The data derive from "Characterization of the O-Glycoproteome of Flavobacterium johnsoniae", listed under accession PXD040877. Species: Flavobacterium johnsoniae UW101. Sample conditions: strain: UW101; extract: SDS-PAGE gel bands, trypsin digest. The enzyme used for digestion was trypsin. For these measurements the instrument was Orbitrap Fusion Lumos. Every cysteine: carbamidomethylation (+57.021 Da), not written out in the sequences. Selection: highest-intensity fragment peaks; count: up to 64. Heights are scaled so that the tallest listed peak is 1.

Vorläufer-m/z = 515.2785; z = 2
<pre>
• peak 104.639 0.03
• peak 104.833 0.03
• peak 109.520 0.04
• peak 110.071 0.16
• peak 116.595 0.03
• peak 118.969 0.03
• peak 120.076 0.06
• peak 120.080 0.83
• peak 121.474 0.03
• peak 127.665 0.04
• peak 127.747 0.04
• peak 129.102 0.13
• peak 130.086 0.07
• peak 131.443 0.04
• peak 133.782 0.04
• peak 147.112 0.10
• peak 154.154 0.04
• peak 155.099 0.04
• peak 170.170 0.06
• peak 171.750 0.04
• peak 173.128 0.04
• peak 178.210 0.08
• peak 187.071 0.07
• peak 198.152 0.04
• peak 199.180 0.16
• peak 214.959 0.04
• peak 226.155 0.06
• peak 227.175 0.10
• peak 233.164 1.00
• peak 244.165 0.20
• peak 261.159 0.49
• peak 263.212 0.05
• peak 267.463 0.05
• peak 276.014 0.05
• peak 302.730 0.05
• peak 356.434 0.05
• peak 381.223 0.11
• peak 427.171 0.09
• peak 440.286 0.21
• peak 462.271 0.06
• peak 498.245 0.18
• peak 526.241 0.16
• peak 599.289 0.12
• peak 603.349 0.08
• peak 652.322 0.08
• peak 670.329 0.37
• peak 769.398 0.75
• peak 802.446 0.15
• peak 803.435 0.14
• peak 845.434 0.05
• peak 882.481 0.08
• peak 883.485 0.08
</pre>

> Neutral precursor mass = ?
The calculation (m/z − 1.00728) × 2 returns 1028.542 Da.

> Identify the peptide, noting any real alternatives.
FLVAW[+31.9898]HPK
How sure: probable
Also possible: n/a

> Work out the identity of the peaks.
147.112 [y1] | 244.165 [y2] | 381.223 [y3] | 599.289 [y4] | 670.329 [y5] | 769.398 [y6] | 882.481 [y7] | 261.159 [b2] | 129.102 [y1-H2O] | 130.086 [y1-NH3] | 226.155 [y2-H2O] | 233.164 [a2] | 427.171 [internal AW[+31.9898]H] | 526.241 [internal VAW[+31.9898]H] | 110.071 [H immonium] | 120.080 [F immonium] | 883.485 [y7+i]